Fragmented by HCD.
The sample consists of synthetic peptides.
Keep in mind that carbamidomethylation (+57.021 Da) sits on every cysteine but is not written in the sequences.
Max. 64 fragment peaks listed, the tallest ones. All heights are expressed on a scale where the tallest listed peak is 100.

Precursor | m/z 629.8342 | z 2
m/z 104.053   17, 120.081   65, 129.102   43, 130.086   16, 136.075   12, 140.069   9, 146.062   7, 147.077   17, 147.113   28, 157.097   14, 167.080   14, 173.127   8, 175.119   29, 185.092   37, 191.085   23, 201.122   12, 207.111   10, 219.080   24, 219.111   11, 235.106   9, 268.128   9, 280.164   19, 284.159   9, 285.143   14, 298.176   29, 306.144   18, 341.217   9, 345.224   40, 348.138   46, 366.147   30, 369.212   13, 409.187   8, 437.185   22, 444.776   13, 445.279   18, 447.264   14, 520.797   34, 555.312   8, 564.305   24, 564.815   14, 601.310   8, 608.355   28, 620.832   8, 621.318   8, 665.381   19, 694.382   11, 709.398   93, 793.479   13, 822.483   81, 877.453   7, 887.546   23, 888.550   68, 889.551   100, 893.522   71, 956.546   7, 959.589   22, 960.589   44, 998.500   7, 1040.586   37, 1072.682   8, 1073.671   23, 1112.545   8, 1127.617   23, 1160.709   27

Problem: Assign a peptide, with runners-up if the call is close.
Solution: {"MSFALTFRSAK": "99%"}

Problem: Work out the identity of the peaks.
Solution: 147.11 = y1 +K | 608.36 = y5 | 709.40 = y6 +T | 822.48 = y7 +L | 893.52 = y8 +A | 447.26 = y8^2 | 1040.59 = y9 +F | 520.80 = y9^2 | 1127.62 = y10 +S | 219.08 = b2 +MS | 366.15 = b3 +F | 437.19 = b4 +A | 1112.55 = b10 | 129.10 = y1-H2O | 130.09 = y1-NH3 | 201.12 = y2-NH3 | 555.31 = y10-H2O^2 | 348.14 = b3-H2O | 191.09 = a2 | 409.19 = a4 | 620.83 = precursor-H2O^2 | 621.32 = precursor-NH3^2 | 207.11 = SF-CO internal | 219.11 = FA internal | 235.11 = SF internal | 306.14 = SFA internal | 104.05 = imm M | 120.08 = imm F